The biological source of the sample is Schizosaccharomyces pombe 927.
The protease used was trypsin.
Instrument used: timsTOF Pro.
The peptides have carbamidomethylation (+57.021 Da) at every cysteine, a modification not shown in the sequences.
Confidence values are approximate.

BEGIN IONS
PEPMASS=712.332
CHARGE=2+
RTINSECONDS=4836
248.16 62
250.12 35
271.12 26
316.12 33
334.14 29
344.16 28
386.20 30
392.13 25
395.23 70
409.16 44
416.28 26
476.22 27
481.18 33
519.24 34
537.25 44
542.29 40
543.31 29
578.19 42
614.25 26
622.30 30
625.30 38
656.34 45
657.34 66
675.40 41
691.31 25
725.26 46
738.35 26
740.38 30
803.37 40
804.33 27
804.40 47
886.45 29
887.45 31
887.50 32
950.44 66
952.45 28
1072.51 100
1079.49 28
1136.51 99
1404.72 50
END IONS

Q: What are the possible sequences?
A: SSIGEFM(+15.99)NFFTK - 0.99

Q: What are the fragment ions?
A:
1072.51,y9-CH4SO
1136.51,y9
395.23,y3
950.44,y7
248.16,y2
656.34,y5
542.29,y4
803.37,y6
625.30,y10²⁺
887.45,y7-CH4SO 13C
886.45,y7-CH4SO
1079.49,y8

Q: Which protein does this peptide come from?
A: Synaptobrevin homolog ykt6 (ykt6, O60073), residues 34 to 45.